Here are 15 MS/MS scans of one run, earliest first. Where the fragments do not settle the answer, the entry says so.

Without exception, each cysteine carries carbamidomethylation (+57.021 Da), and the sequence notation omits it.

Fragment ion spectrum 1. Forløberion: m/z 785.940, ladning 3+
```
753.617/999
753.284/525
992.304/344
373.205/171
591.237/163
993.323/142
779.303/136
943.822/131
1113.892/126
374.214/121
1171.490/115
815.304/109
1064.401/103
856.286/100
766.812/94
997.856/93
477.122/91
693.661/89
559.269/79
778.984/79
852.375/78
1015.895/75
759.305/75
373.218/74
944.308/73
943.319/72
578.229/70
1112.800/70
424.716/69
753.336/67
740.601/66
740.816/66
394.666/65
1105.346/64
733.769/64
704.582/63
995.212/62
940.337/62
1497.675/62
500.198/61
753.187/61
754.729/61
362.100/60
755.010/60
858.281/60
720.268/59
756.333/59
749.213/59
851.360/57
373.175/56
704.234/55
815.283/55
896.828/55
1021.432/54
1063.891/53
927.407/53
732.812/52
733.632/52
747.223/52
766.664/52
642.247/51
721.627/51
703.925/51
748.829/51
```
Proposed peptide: MDDDSYS[Phospho]HHS[Phospho]GLEYADPEK
How sure: 0.75
Runners-up: MDDDSY[Phospho]SHHS[Phospho]GLEYADPEK (confidence 0.10)
Peaks accounted for, taking the likeliest candidate: 362.100 b3+, 373.205 y3+, 477.122 b4+, 559.269 y5+, 704.234 b12-H3PO4++, 753.284 precursor-H3PO4+++, 753.617 precursor-H3PO4+++ iso1, 815.304 y13++, 896.828 y14++, 940.337 y15++, 943.319 b16-H3PO4++, 943.822 b16-H3PO4++ iso1, 992.304 b16++, 997.856 y16++, 1063.891 y18-H3PO4++, 1064.401 y18-H3PO4++ iso1, 1105.346 b18++

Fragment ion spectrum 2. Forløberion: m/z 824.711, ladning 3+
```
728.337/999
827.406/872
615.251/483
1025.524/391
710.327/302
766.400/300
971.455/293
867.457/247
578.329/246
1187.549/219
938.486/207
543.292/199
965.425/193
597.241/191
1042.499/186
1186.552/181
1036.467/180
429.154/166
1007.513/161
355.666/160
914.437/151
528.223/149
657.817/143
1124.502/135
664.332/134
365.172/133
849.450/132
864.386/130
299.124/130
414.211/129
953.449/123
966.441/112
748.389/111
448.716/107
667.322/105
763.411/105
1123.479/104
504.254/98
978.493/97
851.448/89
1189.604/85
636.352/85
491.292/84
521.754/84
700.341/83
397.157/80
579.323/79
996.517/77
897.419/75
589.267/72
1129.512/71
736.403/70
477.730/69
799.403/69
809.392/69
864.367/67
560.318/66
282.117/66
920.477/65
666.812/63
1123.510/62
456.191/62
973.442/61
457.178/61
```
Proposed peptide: HGSM[Oxidation]VSLVSGASGYSATSTSS[Phospho]FKK
How sure: 0.85
Runners-up: HGSM[Oxidation]VSLVSGASGYSATSTS[Phospho]SFKK (confidence 0.10)
Peaks accounted for, taking the likeliest candidate: 282.117 b3+, 299.124 b6-H2O++, 355.666 b7-H2O++, 414.211 b8++, 429.154 b4+, 448.716 b9-H2O++, 491.292 y4-H3PO4+, 521.754 b11++, 528.223 b5+, 578.329 y5-H3PO4+, 589.267 y4+, 597.241 b6-H2O+, 615.251 b6+, 666.812 y13-H3PO4++, 700.341 a7+, 710.327 b7-H2O+, 728.337 b7+, 763.411 b8-CH4SO+, 766.400 y7-H3PO4+, 809.392 b8-H2O+, 827.406 b8+, 864.386 y7+, 867.457 y8-H3PO4+, 914.437 b9+, 938.486 y9-H3PO4+, 953.449 b10-H2O+, 965.425 y8+, 971.455 b10+, 978.493 b11-CH4SO+, 1025.524 y10-H3PO4+, 1036.467 y9+, 1042.499 b11+, 1123.510 y10+, 1129.512 b12+, 1186.552 b13+, 1187.549 b13+ iso1

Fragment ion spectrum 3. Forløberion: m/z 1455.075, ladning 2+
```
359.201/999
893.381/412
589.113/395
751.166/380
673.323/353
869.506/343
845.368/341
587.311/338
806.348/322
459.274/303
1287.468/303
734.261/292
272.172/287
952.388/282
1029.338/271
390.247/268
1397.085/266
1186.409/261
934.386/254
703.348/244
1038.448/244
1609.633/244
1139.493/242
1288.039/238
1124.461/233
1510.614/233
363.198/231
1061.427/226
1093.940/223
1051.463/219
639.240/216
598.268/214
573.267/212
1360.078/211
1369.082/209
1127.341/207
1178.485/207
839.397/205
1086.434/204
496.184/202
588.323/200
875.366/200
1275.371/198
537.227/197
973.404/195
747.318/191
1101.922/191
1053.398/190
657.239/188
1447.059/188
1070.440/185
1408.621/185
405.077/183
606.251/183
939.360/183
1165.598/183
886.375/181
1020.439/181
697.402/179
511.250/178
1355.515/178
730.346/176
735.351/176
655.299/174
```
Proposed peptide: SISQSSTDSYSSAASYTDSS[Phospho]DDEVSPR
How sure: 0.70
Runners-up: SISQSSTDSYSSAASYTDS[Phospho]SDDEVSPR (confidence 0.15)
Peaks accounted for, taking the likeliest candidate: 272.172 y2+, 359.201 y3+, 587.311 y5+, 806.348 b8+, 875.366 b9-H2O+, 893.381 b9+, 1186.409 y10+, 1287.468 y11+, 1510.614 y14-H3PO4+

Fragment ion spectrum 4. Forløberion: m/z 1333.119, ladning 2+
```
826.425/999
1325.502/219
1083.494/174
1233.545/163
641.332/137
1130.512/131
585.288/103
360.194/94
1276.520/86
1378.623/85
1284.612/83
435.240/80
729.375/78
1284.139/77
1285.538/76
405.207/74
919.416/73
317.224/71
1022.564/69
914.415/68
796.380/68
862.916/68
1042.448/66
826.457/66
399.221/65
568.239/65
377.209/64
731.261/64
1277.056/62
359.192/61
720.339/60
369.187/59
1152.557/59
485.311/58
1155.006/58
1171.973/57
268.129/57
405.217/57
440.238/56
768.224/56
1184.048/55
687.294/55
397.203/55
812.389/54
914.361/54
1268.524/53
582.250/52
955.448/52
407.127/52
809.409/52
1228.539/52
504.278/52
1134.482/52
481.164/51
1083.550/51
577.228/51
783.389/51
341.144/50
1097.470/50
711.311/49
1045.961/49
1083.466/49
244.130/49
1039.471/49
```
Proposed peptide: TPTPSTPGDTQPNT[Phospho]PAPVPPAEDGIK
How sure: 0.90
Runners-up: none in contention
Peaks accounted for: 317.224 y3+, 397.203 b4+, 585.288 b6+, 729.375 y7+, 809.409 y8-NH3+, 826.425 y8+, 955.448 b10+, 1022.564 y10+, 1083.494 b11+, 1284.139 precursor-H3PO4++

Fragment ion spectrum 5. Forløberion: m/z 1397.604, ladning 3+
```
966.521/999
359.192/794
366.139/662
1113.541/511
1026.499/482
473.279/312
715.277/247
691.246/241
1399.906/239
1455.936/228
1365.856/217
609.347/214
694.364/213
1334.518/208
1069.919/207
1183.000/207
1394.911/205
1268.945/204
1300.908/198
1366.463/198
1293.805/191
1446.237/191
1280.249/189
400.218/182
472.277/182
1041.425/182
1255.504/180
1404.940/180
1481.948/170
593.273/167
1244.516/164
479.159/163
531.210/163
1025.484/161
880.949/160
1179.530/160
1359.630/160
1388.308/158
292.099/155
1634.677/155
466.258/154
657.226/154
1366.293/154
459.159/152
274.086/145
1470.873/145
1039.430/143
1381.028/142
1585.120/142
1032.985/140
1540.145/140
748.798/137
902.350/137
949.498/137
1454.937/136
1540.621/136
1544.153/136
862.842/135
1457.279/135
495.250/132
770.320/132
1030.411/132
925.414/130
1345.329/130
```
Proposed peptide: APTPVSASSEVSPESQEDSETPAEEDSGS[Phospho]EQPPNSVLPDK
How sure: 0.45
Runners-up: APTPVSASSEVSPESQEDSETPAEEDS[Phospho]GSEQPPNSVLPDK (confidence 0.10)
Peaks accounted for, taking the likeliest candidate: 359.192 y3+, 466.258 b5+, 472.277 y4+, 949.498 y9-NH3+, 966.521 y9+, 1026.499 b11+, 1113.541 b12+

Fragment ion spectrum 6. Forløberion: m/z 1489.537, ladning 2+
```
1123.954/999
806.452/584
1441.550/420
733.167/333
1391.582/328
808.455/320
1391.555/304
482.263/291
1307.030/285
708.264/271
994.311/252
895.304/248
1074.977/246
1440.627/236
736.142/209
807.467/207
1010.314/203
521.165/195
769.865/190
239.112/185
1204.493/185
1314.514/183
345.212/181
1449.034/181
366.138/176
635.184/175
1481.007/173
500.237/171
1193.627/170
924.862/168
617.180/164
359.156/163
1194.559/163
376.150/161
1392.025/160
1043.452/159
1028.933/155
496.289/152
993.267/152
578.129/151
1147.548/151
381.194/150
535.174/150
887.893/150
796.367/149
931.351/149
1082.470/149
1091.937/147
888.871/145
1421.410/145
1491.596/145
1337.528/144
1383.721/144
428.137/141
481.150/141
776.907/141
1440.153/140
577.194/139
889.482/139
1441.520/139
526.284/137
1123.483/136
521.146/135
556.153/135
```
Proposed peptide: DGDS[Phospho]YDPYDFS[Phospho]DTEEEM[Oxidation]PQVHTPK
How sure: 0.15
Runners-up: DGDS[Phospho]YDPYDFSDT[Phospho]EEEM[Oxidation]PQVHTPK (confidence 0.10); DGDSY[Phospho]DPYDFS[Phospho]DTEEEM[Oxidation]PQVHTPK (confidence 0.10); DGDS[Phospho]YDPY[Phospho]DFSDTEEEM[Oxidation]PQVHTPK (confidence 0.10)
Peaks accounted for, taking the likeliest candidate: 345.212 y3+, 482.263 y4+, 635.184 b6-H3PO4+, 733.167 b6+, 806.452 y7+, 895.304 b8-H3PO4+, 1194.559 y10-NH3+, 1481.007 precursor-NH3++

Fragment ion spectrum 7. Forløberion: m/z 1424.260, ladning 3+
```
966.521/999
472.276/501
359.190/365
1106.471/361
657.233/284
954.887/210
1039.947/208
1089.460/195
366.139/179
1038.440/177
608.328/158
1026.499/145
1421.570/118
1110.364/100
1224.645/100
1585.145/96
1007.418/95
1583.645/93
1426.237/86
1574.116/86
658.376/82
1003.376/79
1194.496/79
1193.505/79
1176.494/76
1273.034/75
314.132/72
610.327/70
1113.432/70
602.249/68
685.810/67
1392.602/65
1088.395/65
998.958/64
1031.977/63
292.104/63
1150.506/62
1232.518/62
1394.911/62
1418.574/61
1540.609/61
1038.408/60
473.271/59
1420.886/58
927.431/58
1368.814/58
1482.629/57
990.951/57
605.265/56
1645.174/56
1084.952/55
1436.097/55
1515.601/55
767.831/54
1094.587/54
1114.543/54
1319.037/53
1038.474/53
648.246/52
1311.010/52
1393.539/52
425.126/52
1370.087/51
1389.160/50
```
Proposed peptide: APTPVSASSEVS[Phospho]PESQEDSETPAEEDSGS[Phospho]EQPPNSVLPDK
How sure: 0.30
Runners-up: APTPVS[Phospho]ASSEVSPESQEDSETPAEEDSGS[Phospho]EQPPNSVLPDK (confidence 0.10); APTPVSAS[Phospho]SEVSPESQEDSETPAEEDSGS[Phospho]EQPPNSVLPDK (confidence 0.10); APT[Phospho]PVSASSEVSPESQEDSETPAEEDSGS[Phospho]EQPPNSVLPDK (confidence 0.10)
Peaks accounted for, taking the likeliest candidate: 314.132 internal PES, 359.190 y3+, 472.276 y4+, 658.376 y6+, 767.831 y14++, 927.431 b10+, 966.521 y9+, 1026.499 b11+, 1038.440 y19++, 1094.587 y10+, 1193.505 b12+, 1319.037 y24++, 1418.574 precursor-NH3+++, 1574.116 y29-H3PO4++

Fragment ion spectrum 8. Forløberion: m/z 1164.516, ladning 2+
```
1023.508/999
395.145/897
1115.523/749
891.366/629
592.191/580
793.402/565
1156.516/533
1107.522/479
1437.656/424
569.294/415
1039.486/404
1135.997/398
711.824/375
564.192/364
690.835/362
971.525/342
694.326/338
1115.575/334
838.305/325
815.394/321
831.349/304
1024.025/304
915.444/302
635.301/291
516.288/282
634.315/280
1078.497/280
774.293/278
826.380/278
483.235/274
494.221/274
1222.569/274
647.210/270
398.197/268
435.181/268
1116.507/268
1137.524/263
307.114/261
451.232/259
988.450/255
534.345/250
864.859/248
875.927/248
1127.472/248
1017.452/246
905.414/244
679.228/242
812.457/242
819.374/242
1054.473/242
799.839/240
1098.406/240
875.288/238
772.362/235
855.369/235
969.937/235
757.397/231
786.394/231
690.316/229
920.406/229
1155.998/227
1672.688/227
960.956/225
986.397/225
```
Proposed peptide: HGS[Phospho]MVSLVSGASGYSATSTSSFK
How sure: 0.90
Runners-up: none in contention
Peaks accounted for: 395.145 b4-H3PO4+, 494.221 b5-H3PO4+, 569.294 y5+, 592.191 b5+, 679.228 b6+, 694.326 b7-H3PO4+, 774.293 b7-H2O+, 793.402 b8-H3PO4+, 891.366 b8+, 915.444 y9+, 1078.497 y10+, 1115.523 precursor-H3PO4++, 1155.998 precursor-NH3++, 1222.569 y12+, 1437.656 y15+, 1672.688 b17+

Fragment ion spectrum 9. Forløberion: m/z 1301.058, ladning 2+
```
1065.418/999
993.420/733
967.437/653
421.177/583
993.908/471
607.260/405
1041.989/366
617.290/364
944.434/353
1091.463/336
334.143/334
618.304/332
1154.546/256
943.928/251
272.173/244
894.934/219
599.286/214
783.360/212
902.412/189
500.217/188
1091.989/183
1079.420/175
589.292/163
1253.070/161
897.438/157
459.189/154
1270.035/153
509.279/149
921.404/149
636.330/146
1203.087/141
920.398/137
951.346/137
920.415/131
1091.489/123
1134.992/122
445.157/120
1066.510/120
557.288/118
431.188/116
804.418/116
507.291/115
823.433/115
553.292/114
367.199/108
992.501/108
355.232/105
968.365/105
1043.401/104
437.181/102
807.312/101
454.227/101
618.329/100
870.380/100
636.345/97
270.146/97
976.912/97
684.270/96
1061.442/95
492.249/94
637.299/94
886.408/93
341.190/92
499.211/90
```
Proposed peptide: SM[Oxidation]VSPVPS[Phospho]PTGTISVPNSCPAS[Phospho]PR
How sure: 0.60
Runners-up: SM[Oxidation]VSPVPSPTGTIS[Phospho]VPNSCPAS[Phospho]PR (confidence 0.20); SM[Oxidation]VSPVPSPTGT[Phospho]ISVPNSCPAS[Phospho]PR (confidence 0.10)
Peaks accounted for, taking the likeliest candidate: 270.146 b3-CH4SO+, 272.173 y2+, 334.143 b3+, 341.190 y3-H3PO4+, 421.177 b4+, 454.227 b5-CH4SO+, 500.217 b5-H2O+, 509.279 y5-H3PO4+, 599.286 b6-H2O+, 607.260 y5+, 617.290 b6+, 943.928 y18-H3PO4++, 944.434 y18-H3PO4++ iso1, 951.346 y8-NH3+, 967.437 y9-H3PO4+, 968.365 y8+, 1041.989 y20-H3PO4++, 1061.442 b10-H2O+, 1065.418 y9+, 1066.510 y10-H3PO4+

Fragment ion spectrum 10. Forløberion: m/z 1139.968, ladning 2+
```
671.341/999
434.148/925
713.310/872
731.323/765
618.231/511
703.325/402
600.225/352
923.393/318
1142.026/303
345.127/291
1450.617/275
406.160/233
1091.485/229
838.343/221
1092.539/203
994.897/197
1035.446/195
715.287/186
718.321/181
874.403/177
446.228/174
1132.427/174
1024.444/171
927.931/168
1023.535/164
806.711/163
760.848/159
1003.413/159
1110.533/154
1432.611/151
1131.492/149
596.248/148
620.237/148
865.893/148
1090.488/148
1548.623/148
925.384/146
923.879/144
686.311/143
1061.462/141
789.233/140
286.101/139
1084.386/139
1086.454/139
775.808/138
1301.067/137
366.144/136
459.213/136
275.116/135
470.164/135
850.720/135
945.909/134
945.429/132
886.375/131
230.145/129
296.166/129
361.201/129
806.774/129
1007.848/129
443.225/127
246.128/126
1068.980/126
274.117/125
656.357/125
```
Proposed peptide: CICPSLPYS[Phospho]PVSS[Phospho]PQSSPR
How sure: 0.90
Runners-up: CICPSLPY[Phospho]SPVSS[Phospho]PQSSPR (confidence 0.05)
Peaks accounted for, taking the likeliest candidate: 246.128 a2+, 274.117 b2+, 406.160 a3+, 434.148 b3+, 446.228 y4+, 600.225 b5-H2O+, 618.231 b5+, 671.341 y6+, 703.325 a6+, 713.310 b6-H2O+, 731.323 b6+, 838.343 y7+, 874.403 y16-H3PO4++, 923.393 y16++, 925.384 y8+, 994.897 y17-NH3++, 1003.413 y17++, 1023.535 y10-H3PO4+, 1024.444 y9+, 1450.617 y13-H3PO4+, 1548.623 y13+

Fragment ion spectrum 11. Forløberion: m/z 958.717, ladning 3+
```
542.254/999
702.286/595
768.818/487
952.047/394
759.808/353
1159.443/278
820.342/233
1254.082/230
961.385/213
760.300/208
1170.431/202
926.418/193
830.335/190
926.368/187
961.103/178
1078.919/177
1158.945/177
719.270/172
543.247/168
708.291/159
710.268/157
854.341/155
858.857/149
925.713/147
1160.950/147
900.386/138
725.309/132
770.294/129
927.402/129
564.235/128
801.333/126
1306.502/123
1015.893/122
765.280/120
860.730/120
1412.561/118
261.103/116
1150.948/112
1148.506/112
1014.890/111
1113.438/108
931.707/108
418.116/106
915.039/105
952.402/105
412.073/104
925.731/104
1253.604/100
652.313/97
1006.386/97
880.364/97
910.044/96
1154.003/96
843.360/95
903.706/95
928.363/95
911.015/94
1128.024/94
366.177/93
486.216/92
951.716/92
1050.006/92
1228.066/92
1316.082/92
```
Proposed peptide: DGAELGEAGGS[Phospho]TPNTVTM[Oxidation]EMQCPPGNAS
How sure: 0.35
Runners-up: DGAELGEAGGST[Phospho]PNTVTMEM[Oxidation]QCPPGNAS (confidence 0.30); DGAELGEAGGS[Phospho]TPNTVTMEM[Oxidation]QCPPGNAS (confidence 0.20)
Peaks accounted for, taking the likeliest candidate: 366.177 internal PPGN, 486.216 b5+, 542.254 y6+, 543.247 b6+, 702.286 y7+, 725.309 b8-H2O+, 830.335 y8+, 926.368 b11-H3PO4+, 961.385 y9+

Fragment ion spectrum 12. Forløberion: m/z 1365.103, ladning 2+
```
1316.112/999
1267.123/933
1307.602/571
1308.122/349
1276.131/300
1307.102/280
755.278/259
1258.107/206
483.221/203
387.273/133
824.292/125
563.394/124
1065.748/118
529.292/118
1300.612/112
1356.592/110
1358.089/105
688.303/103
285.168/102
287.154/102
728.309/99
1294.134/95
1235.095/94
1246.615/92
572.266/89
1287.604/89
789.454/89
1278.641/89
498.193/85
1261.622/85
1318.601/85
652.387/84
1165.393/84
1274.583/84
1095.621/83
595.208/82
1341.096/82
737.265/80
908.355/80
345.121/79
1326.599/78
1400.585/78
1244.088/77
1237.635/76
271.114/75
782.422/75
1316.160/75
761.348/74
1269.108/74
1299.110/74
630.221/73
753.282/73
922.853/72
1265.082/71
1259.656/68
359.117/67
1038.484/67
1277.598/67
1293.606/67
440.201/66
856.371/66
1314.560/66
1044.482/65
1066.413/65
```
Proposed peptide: RQES[Phospho]SSS[Phospho]LEMPSGVALEEGAHVLR
How sure: 0.30
Runners-up: RQESSS[Phospho]S[Phospho]LEMPSGVALEEGAHVLR (confidence 0.15); RQES[Phospho]SS[Phospho]SLEMPSGVALEEGAHVLR (confidence 0.10); RQESS[Phospho]S[Phospho]SLEMPSGVALEEGAHVLR (confidence 0.10)
Peaks accounted for, taking the likeliest candidate: 285.168 b2+, 387.273 y3+, 652.387 y6+, 737.265 b6-H2O+, 755.278 b6+, 824.292 b7-H3PO4+, 1066.413 b9-H3PO4+, 1316.112 precursor-H3PO4++, 1356.592 precursor-NH3++

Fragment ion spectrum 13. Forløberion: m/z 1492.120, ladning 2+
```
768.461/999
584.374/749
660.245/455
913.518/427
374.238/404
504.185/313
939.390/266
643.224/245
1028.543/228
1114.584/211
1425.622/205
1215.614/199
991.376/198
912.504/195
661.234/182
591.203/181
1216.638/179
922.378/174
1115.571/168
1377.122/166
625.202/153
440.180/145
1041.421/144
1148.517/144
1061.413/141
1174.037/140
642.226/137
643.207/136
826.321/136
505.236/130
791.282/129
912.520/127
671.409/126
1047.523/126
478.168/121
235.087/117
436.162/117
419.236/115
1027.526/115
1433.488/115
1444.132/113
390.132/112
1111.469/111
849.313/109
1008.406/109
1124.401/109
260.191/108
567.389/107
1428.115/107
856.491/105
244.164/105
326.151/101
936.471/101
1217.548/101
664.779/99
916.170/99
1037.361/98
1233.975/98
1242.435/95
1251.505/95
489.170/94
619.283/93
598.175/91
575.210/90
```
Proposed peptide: M[Oxidation]QNNSS[Phospho]PSIS[Phospho]PNTSFTSDGSPSPLGGIK
How sure: 0.30
Runners-up: M[Oxidation]QNNSS[Phospho]PSISPNTS[Phospho]FTSDGSPSPLGGIK (confidence 0.15); M[Oxidation]QNNS[Phospho]SPSIS[Phospho]PNTSFTSDGSPSPLGGIK (confidence 0.10); M[Oxidation]QNNSS[Phospho]PSISPNT[Phospho]SFTSDGSPSPLGGIK (confidence 0.05)
Peaks accounted for, taking the likeliest candidate: 374.238 y4+, 504.185 b4+, 584.374 y6+, 660.245 b6-H3PO4+, 671.409 y7+, 768.461 y8+, 912.520 y10+, 1027.526 y11+, 1037.361 b9-H2O+, 1114.584 y12+, 1124.401 b10-H3PO4+, 1215.614 y13+, 1433.488 b12+

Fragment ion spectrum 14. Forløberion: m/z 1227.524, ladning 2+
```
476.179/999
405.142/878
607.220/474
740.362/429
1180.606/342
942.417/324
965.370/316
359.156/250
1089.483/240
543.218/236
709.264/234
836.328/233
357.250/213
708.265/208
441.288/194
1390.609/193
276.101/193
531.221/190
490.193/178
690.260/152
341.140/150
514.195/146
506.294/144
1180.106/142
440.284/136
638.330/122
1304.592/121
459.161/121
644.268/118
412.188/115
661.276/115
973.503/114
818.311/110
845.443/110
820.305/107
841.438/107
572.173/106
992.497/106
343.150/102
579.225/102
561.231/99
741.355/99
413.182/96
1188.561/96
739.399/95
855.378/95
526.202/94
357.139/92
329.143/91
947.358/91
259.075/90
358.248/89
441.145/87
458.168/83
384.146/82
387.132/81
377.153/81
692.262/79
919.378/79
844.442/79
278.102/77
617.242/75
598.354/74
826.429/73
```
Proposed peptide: M[Oxidation]QEAMTQEVSDVFSDTTT[Phospho]PIK
How sure: 0.95
Runners-up: none in contention
Peaks accounted for: 259.075 b2-NH3+, 276.101 b2+, 329.143 internal QEA, 357.250 y3+, 359.156 internal TQE, 377.153 a3+, 387.132 b3-H2O+, 405.142 b3+, 440.284 y4-H3PO4+, 458.168 b4-H2O+, 476.179 b4+, 490.193 internal MTQE, 579.225 a5+, 607.220 b5+, 644.268 b6-CH4SO+, 690.260 b6-H2O+, 708.265 b6+, 740.362 y6+, 818.311 b7-H2O+, 836.328 b7+, 844.442 y8-H3PO4+, 855.378 y7+, 942.417 y8+, 947.358 b8-H2O+, 965.370 b8+, 1089.483 y9+, 1188.561 y10+, 1390.609 y12+

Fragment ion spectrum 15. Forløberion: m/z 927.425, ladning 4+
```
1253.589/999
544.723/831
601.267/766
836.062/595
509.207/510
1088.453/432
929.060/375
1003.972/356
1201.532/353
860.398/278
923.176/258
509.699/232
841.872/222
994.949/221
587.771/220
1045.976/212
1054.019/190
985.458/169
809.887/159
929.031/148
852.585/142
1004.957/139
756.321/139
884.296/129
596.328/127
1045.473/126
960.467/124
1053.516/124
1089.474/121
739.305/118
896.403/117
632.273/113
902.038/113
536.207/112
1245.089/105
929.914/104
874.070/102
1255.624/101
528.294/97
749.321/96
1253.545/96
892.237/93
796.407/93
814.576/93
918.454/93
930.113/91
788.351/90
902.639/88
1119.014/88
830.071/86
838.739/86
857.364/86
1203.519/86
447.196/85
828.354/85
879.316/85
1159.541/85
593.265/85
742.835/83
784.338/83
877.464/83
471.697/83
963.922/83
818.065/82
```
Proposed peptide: HNLFEDNM[Oxidation]ALPSESVSSLTDLKPPTGSNQAS[Phospho]PAR
How sure: 0.85
Runners-up: none in contention
Peaks accounted for: 509.207 b8++, 536.207 b9-NH3++, 544.723 b9++, 601.267 b10++, 739.305 b6-NH3+, 749.321 b13-NH3++, 756.321 b6+, 809.887 y15++, 836.062 y24+++, 841.872 b15-H2O++, 860.398 y16++, 923.176 precursor-NH3++++, 960.467 y18++, 985.458 b18-H2O++, 1003.972 y19++, 1053.516 y20++, 1054.019 y20++ iso1, 1088.453 b9+, 1201.532 b10+, 1245.089 y24-NH3++, 1253.589 y24++

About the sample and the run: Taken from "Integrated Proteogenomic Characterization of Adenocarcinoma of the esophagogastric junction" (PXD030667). The analysed material came from Homo sapiens. Proteins were proteolysed with trypsin. Mass spectrometer: autoflex.